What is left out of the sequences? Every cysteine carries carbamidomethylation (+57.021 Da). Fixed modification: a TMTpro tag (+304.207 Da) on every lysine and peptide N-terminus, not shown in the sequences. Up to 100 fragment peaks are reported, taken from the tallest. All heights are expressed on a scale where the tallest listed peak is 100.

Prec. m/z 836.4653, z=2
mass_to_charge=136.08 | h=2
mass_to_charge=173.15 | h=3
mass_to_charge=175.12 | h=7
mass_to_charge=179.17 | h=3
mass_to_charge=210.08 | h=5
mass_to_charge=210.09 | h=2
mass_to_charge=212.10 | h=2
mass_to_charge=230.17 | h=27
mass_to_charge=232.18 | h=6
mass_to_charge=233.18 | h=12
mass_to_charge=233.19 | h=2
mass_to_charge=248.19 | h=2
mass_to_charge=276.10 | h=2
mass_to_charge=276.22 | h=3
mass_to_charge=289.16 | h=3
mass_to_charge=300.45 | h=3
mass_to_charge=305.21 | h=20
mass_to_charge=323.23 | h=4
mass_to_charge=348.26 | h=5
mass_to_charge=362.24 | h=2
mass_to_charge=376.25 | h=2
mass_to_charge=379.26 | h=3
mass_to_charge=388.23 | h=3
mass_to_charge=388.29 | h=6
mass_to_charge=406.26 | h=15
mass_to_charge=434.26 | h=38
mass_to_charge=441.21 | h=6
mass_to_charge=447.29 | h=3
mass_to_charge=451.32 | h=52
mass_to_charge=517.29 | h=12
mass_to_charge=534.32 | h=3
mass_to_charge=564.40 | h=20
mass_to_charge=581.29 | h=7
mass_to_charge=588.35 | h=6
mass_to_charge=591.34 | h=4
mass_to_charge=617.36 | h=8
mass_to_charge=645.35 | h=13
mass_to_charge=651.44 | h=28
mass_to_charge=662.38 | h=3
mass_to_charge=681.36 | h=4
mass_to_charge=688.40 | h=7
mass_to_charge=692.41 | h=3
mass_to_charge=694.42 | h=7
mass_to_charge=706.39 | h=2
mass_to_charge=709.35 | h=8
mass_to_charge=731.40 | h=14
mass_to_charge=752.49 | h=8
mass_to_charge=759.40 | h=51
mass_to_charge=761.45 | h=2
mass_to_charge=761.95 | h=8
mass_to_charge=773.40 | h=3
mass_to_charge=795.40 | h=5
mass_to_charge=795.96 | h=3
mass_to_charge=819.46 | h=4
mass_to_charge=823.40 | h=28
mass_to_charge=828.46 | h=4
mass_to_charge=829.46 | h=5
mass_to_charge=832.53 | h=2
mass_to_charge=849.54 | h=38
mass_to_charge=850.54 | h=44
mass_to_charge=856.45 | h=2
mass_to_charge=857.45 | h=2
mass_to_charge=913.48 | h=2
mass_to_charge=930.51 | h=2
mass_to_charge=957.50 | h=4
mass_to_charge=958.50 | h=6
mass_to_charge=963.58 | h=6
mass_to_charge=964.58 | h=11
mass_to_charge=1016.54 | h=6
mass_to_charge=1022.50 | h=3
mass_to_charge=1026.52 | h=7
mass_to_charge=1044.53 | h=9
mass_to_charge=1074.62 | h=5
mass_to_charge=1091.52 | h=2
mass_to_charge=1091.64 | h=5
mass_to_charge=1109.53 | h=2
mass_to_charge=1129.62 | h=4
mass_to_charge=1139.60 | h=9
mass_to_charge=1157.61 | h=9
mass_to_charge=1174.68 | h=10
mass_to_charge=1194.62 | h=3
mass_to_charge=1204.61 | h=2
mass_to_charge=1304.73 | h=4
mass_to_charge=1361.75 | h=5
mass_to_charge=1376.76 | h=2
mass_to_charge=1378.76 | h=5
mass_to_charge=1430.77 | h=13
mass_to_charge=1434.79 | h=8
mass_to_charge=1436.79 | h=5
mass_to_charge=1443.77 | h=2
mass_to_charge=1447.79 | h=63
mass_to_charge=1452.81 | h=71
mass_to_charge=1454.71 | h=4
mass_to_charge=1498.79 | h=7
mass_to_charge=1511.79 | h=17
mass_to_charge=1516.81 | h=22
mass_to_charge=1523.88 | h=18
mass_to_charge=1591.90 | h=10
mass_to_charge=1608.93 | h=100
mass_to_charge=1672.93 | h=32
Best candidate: EM[Oxidation]QNPTSLK
Est. probability: 99%
Modified residues: oxidation on M2
Chemical formula: C59[13C]14H124N14[15N]4O23S
Calculated mass: 1670.9159 Da
Precursor mass error: +0.1 ppm
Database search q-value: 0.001
From protein: Cardiomyopathy-associated protein 5 (CMYA5, Q8N3K9)
Residues whose order the peaks leave open: none
Peak labels: 451.32: y1+, 564.40: y2+, 651.44: y3+, 752.49: y4+, 849.54: y5+, 963.58: y6+, 1091.64: y7+, 434.26: b1+, 581.29: b2+, 709.35: b3+, 823.40: b4+, 1074.62: y7-NH3+, 1174.68: y8-CH4SO+, 517.29: b2-CH4SO+, 645.35: b3-CH4SO+, 759.40: b4-CH4SO+, 856.45: b5-CH4SO+, 957.50: b6-CH4SO+, 1044.53: b7-CH4SO+, 1157.61: b8-CH4SO+, 406.26: a1+, 681.36: a3+, 795.40: a4+, 305.21: whole tag

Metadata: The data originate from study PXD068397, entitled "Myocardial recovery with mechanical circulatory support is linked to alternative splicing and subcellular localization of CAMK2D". Species sampled: Homo sapiens. Protein cleavage by trypsin. MS/MS acquired on Q Exactive HF-X. Where isotope peaks gave a fragment's charge, it was converted to its singly charged m/z.